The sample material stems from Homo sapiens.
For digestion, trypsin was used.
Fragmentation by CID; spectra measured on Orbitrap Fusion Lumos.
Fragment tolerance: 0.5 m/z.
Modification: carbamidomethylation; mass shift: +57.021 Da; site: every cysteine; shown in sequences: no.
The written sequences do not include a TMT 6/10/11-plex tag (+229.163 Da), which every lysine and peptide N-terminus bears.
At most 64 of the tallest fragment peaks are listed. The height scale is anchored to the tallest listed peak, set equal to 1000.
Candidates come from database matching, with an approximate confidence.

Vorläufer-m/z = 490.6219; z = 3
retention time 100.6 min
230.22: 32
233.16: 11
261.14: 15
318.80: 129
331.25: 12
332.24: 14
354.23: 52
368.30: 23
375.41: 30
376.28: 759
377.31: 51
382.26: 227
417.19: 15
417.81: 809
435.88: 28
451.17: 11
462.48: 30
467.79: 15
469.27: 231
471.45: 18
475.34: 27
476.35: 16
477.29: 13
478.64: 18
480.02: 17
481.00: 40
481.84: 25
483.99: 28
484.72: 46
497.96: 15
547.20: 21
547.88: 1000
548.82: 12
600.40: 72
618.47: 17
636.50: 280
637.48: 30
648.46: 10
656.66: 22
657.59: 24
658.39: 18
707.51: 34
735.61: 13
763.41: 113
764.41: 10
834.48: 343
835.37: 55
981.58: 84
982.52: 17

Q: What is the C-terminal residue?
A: K (lysine).

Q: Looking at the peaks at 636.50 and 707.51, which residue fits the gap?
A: The observed gap, 71.01, agrees with the residue mass of alanine (A), 71.04.

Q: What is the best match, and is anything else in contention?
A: GQGGAYAFLK, high, 99%

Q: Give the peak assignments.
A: y3^2+ = 318.80, y4^2+ = 354.23, y1 = 376.28, y1 isotope = 377.31, b6^2+ = 382.26, b7^2+ = 417.81, y5^2+ = 435.88, precursor-18^3+ = 484.72, b9^2+ = 547.88, b5 = 600.40, y3 = 636.50, y3 isotope = 637.48, y4 = 707.51, b6 = 763.41, b6 isotope = 764.41, b7 = 834.48, b7 isotope = 835.37, b8 = 981.58, b8 isotope = 982.52

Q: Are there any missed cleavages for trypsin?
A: No missed sites.

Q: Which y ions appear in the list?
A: y1, y3, y4 and y5.

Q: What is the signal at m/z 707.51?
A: At m/z 707.51 the ion is y4, which denotes the last 4 residues (AFLK), charge 1+.